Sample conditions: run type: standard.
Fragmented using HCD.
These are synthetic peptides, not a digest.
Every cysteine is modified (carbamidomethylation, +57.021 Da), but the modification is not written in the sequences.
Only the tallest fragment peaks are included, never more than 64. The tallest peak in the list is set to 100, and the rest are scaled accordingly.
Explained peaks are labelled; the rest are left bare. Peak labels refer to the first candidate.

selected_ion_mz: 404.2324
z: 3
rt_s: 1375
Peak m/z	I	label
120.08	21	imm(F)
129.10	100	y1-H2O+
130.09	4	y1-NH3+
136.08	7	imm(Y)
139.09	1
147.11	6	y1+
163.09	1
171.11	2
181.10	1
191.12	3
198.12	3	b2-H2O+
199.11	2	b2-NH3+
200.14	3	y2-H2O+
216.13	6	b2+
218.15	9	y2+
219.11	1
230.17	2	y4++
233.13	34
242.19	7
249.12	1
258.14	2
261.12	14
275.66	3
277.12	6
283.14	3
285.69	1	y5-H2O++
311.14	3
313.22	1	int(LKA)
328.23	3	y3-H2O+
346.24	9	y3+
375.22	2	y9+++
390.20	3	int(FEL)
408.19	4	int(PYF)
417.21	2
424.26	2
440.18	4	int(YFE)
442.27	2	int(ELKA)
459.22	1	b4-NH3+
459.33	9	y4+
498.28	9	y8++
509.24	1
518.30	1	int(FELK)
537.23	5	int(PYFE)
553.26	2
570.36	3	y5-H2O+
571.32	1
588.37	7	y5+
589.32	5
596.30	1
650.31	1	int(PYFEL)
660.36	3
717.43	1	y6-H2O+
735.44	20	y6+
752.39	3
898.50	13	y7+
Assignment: SKPYFELKAK
Est. probability: 99%
Competing matches: none
Modified residues: none; Explained intensity: 72%; Backbone bonds with an ion: 9 of 9